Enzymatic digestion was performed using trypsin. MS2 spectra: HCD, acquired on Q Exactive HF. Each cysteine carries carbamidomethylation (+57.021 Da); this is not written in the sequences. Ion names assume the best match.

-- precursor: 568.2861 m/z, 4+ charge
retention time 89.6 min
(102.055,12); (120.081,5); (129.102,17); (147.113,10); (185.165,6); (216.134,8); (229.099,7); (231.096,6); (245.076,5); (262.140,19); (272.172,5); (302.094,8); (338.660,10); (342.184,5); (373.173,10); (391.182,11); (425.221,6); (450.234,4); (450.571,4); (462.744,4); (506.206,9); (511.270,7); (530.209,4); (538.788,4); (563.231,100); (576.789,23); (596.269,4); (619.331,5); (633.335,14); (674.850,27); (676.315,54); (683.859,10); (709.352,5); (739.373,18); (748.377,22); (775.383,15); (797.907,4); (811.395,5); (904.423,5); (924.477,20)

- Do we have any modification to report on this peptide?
  No reportable modification.

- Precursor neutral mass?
  Neutral mass = 4 × (m/z − 1.00728) = 2269.115 Da.

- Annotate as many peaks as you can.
  147.11 → y1
262.14 → y2
391.18 → y3
506.21 → y4
563.23 → y5
676.32 → y6
338.66 → y6++
775.38 → y7
904.42 → y8
216.13 → b2
811.40 → b7
924.48 → b8
462.74 → b8++
511.27 → b9++
576.79 → b10++
633.34 → b11++
683.86 → b12++
748.38 → b13++
797.91 → b14++
129.10 → y1-H2O
373.17 → y3-H2O
674.85 → b12-H2O++
739.37 → b13-H2O++
229.10 → internal-PM
231.10 → internal-TE
245.08 → internal-ED
342.18 → internal-IPM
102.06 → E immonium

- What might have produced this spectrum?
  {"SKLTEDHIPMLTEVLGDEDK": "99%"}